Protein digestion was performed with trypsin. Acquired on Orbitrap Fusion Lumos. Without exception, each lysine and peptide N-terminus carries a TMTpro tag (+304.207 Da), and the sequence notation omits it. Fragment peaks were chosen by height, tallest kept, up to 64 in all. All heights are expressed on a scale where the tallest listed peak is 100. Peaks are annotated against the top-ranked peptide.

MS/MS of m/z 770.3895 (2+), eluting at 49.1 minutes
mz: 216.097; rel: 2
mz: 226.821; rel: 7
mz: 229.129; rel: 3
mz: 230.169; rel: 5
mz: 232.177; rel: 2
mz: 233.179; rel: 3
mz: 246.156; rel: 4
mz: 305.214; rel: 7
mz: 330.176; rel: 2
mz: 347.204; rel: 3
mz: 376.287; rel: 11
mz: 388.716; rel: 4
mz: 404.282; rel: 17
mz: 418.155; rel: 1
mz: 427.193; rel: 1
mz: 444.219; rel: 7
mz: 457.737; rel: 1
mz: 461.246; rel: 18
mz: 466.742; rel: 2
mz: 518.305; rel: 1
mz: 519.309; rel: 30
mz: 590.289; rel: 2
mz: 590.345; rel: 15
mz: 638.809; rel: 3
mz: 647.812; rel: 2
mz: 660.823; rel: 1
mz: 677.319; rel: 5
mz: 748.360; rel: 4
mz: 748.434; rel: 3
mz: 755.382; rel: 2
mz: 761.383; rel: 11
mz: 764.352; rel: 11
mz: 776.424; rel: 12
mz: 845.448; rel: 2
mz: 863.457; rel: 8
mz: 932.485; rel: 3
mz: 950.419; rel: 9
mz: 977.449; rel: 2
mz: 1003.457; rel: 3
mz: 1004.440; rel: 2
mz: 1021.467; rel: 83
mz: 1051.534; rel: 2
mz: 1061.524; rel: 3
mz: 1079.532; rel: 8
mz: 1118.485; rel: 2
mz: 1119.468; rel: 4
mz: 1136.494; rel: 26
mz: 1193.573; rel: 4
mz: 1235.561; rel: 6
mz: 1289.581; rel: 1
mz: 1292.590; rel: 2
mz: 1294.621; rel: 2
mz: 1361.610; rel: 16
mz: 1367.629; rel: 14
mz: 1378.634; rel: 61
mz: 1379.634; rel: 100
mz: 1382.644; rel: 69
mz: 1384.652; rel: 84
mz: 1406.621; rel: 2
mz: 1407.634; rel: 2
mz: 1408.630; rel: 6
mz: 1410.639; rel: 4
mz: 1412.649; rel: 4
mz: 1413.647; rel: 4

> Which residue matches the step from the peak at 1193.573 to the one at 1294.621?
Taking the difference yields 101.048, in agreement with threonine (T), residue mass 101.048.

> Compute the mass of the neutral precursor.
1538.764 Da. Working: subtract the proton mass 1.00728 from the m/z, then multiply by 2.

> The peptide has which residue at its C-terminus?
Arginine [R].

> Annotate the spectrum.
y9+ 1021.467, b2+ 519.309, y10+ 1136.494, y4+ 461.246, b1+ 404.282, b3+ 590.345, b4+ 776.424, y7+ 764.352, a1+ 376.287, precursor-H2O++ 761.383, b5+ 863.457, b7+ 1079.532, whole tag 305.214, y4-NH3+ 444.219, y6+ 677.319, b8+ 1193.573, y2+ 246.156, y10-NH3+ 1119.468, y9-H2O+ 1003.457, y3+ 347.204, b6-H2O+ 932.485, a4+ 748.434, y2-NH3+ 229.129, b7-H2O+ 1061.524, b5-H2O+ 845.448, y9-NH3+ 1004.440, y3-NH3+ 330.176, y5+ 590.289, NT internal 216.097, b9+ 1294.621, a7+ 1051.534, y10-H2O+ 1118.485, SSEN internal 418.155

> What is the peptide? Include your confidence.
VDAWSSENTAR (confidence 0.99)

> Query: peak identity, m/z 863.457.
At m/z 863.457: b5+, corresponding to the first 5 residues (VDAWS), charge 1+.

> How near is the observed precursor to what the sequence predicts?
With a calculated m/z of 770.3898, the error comes to -0.3 ppm.

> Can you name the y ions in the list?
y2, y3, y4, y5, y6, y7, y9 and y10.

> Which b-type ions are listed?
b1, b2, b3, b4, b5, b7, b8 and b9.